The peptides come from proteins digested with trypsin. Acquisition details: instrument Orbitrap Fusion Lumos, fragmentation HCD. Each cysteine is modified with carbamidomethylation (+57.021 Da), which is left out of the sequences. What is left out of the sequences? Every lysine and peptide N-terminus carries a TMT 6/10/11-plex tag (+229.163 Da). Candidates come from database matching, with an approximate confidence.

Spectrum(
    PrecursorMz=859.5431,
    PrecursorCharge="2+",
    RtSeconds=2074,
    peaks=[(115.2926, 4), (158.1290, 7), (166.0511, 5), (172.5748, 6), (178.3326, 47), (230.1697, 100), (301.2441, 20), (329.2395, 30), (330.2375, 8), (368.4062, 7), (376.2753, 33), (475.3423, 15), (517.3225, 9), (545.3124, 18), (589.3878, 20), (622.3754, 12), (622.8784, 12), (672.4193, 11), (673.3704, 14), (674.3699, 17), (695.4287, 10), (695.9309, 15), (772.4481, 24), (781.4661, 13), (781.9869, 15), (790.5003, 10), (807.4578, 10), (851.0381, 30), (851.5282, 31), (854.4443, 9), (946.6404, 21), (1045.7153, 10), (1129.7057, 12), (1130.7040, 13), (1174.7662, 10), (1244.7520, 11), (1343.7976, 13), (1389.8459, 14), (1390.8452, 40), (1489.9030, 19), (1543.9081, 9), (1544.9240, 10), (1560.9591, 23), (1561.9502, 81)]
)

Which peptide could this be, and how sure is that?
1) VSEQVKNVK	secure, 99%

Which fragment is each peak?
230.1697 is whole tag, 301.2441 is a1, 329.2395 is b1, 376.2753 is y1, 475.3423 is y2, 517.3225 is a3, 545.3124 is b3, 589.3878 is y3, 622.3754 is b7++, 622.8784 is b7++ 13C, 673.3704 is b4, 695.4287 is y8++, 695.9309 is y8++ 13C, 772.4481 is b5, 851.0381 is precursor-NH3++, 946.6404 is y4, 1045.7153 is y5, 1129.7057 is b6, 1130.7040 is b6 13C, 1389.8459 is y8